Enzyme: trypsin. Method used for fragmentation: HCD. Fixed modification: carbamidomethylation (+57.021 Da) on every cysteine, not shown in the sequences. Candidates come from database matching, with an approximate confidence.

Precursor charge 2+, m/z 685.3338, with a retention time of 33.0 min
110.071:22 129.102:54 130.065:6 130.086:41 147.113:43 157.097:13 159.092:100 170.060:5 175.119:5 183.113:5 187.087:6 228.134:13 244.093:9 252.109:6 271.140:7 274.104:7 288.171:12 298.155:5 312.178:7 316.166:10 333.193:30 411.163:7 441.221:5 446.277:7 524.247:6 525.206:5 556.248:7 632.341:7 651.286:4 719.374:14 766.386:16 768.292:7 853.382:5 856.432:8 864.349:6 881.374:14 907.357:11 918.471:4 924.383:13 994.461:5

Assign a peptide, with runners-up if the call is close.
[+43.0058]-LNENHSGELWK
ID confidence: confident, 99%

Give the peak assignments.
110.071: H immonium, 129.102: a1, 130.086: y1-NH3, 147.113: y1, 157.097: b1, 159.092: W immonium, 244.093: internal NE, 252.109: internal NH, 271.140: b2, 274.104: internal SGE, 316.166: y2-NH3, 333.193: y2, 411.163: internal HSGE, 446.277: y3, 632.341: y5, 651.286: b5, 719.374: y6, 856.432: y7, 907.357: b8-NH3, 924.383: b8

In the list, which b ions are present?
b1, b2, b5 and b8.